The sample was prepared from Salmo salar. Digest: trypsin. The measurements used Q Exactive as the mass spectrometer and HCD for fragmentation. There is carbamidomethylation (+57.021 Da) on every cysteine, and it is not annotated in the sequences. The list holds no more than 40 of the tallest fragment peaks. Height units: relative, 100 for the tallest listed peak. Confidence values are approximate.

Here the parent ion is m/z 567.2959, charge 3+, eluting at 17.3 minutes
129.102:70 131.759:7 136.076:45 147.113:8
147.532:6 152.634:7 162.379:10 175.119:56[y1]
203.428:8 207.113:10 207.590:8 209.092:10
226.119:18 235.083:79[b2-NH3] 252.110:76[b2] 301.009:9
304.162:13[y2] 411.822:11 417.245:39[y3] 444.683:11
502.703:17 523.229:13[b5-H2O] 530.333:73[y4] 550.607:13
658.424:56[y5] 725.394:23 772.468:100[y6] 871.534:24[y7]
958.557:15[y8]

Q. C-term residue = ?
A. Arginine, R.

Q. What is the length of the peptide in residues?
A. The peptide is 15 residues long.

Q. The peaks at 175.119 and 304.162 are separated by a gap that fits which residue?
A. The distance between the peaks is 129.043, which fits the residue mass of glutamate (E), 129.043.

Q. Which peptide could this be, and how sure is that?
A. NHTSTSNSVNKLLER - almost certain, 99%

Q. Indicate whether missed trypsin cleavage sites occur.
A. 1 skipped, after K11.

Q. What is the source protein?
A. Caveolae-associated protein 2 (cavin2, A0A1S3PL20), residues 129 to 143.

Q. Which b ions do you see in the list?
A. b2.

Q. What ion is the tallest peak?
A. m/z 772.468 is assigned as y6, that is, the last 6 residues (NKLLER), charge 1+.